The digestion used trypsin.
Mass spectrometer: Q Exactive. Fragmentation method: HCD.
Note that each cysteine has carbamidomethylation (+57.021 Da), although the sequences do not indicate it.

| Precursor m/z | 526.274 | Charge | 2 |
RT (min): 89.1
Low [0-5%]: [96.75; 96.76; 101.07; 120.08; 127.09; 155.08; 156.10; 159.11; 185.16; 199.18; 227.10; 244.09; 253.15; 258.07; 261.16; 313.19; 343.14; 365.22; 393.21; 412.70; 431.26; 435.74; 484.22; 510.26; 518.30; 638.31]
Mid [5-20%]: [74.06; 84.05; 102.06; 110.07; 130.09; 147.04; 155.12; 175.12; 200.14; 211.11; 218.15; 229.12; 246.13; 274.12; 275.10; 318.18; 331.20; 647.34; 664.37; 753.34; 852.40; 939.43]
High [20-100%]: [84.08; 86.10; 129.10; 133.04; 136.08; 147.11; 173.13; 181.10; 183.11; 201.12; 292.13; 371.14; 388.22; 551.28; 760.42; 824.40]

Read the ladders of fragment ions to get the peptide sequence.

Precursor: m/z 526.274; charge: 2+; neutral mass: 1050.533 Da.

Beginning at water plus a proton (19.018), read the y ions from the C-terminus:
y1 147.11: +128.09 = K
y2 261.16: +114.05 = N
y3 318.18: +57.02 = G
y4 431.26: +113.08 = L/I
y5 518.30: +87.04 = S
y6 647.34: +129.04 = E
y7 760.42: +113.08 = L/I
Taking the last y ion from MH+ leaves 291.12 = possibly Q + Y

Putting the steps together: [291.12]LESLGNK. This is not a full sequence. Any L could be I.

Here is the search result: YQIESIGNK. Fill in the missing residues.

291.12: YQ, 291.122 by calculation
The whole peptide comes to 1050.535 Da, against 1050.533 measured.

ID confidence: 0.99
Annotation:
imm(L/I) 86.10
imm(Y) 136.08
y1-H2O 129.10
b2 292.13
y1 147.11
y7 760.42
imm(K-NH3) 84.08
y1-NH3 130.09
y3 318.18
y6 647.34
imm(E) 102.06
b2-NH3 275.10
b2-H2O 274.12
imm(E-H2O) 84.05
y8-H2O^2+ 435.74
y4 431.26
y5 518.30
imm(Q) 101.07
y2 261.16
Likely also present: EVCIYGPSK (2+), giving b2 229.12, y3 331.20, y4 388.22, y5 551.28, y6 664.37, y7 824.40